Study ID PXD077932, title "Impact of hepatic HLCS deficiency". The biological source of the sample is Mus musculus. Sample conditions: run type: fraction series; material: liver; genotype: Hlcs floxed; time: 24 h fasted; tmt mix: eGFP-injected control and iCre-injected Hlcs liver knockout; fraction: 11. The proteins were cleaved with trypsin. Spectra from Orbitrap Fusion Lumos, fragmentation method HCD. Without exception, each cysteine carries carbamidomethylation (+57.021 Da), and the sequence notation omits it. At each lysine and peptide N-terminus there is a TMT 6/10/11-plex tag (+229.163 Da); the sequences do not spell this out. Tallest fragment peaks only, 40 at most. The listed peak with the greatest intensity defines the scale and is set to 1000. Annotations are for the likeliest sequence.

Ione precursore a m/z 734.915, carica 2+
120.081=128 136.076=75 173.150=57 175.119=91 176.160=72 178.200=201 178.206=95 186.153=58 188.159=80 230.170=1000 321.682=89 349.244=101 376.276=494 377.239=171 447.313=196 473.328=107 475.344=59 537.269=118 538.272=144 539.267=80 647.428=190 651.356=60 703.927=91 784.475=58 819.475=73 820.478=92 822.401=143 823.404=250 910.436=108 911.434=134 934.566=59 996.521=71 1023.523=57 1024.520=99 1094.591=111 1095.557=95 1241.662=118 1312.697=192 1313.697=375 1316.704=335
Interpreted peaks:
376.276,y1
447.313,y2
647.428,y4
819.475,y6
377.239,b1
537.269,b2
822.401,b5
349.244,a1
120.081,immonium F
230.170,cleaved tag
Putative peptide: FCLGDSLAK
How sure: secure
PTMs: only the fixed ones
Chemical formula: C60[13C]8H111N13[15N]2O18S
Monoisotopic mass: 1467.8161 Da
Intensity explained: 43%
Cleavages seen: 6 of 8
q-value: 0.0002
Organism: Mus musculus
Observed mass: 1467.815 Da
Residues the ladder does not order: G4-D5, S6-L7